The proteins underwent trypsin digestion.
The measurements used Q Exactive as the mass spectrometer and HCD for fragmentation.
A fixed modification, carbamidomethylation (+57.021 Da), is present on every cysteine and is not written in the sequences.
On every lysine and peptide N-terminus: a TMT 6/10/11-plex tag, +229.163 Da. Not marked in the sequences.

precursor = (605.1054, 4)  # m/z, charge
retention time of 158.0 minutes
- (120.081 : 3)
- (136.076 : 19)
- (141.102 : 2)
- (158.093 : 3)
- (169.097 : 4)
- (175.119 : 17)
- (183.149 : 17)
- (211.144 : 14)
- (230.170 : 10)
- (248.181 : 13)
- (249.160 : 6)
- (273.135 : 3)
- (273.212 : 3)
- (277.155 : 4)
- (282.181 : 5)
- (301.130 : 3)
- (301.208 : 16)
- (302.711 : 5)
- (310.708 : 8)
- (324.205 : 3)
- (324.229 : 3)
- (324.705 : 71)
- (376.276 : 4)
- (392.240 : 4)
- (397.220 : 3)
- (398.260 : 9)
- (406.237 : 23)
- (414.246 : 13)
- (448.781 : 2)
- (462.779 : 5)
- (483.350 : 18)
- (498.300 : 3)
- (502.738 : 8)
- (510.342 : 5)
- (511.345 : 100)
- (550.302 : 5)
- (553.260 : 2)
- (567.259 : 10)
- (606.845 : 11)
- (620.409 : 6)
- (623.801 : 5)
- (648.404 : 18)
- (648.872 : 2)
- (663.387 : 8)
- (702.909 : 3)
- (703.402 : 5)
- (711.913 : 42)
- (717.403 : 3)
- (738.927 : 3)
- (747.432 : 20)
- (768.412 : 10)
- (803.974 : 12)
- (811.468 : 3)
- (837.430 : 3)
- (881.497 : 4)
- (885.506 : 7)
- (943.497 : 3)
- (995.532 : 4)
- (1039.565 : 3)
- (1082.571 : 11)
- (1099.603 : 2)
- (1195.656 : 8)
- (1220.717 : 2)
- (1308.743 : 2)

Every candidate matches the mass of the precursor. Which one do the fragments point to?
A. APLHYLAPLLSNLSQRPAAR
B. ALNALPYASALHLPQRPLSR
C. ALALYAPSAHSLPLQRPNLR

Choice A, APLHYLAPLLSNLSQRPAAR.

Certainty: 99%
What each peak is:
m/z 136.076: immonium Y
m/z 141.102: int(AP-CO)
m/z 158.093: y(1)-NH3
m/z 169.097: int(AP)
m/z 175.119: y(1)
m/z 183.149: int(PL-CO)
m/z 211.144: int(PL)
m/z 230.170: whole tag
m/z 249.160: int(YL-CO)
m/z 273.135: int(HY-CO)
m/z 273.212: a(1)
m/z 277.155: int(YL)
m/z 282.181: int(LAP)
m/z 301.130: int(HY)
m/z 301.208: b(1)
m/z 324.229: int(PLL)
m/z 324.705: b(4)++
m/z 397.220: y(4)-NH3
m/z 398.260: b(2)
m/z 406.237: b(5)++
m/z 414.246: y(4)
m/z 462.779: b(6)++
m/z 483.350: a(3)
m/z 498.300: b(7)++
m/z 511.345: b(3)
m/z 550.302: y(10)++
m/z 606.845: y(11)++
m/z 620.409: a(4)
m/z 648.404: b(4)
m/z 663.387: y(12)++
m/z 702.909: y(13)-H2O++
m/z 703.402: y(13)-NH3++
m/z 711.913: y(13)++
m/z 747.432: y(14)++
m/z 768.412: y(7)-NH3
m/z 803.974: y(15)++
m/z 811.468: b(5)
m/z 881.497: y(8)-NH3
m/z 885.506: y(16)++
m/z 995.532: y(9)-NH3
m/z 1082.571: y(10)-NH3
m/z 1099.603: y(10)
m/z 1195.656: y(11)-NH3
m/z 1308.743: y(12)-NH3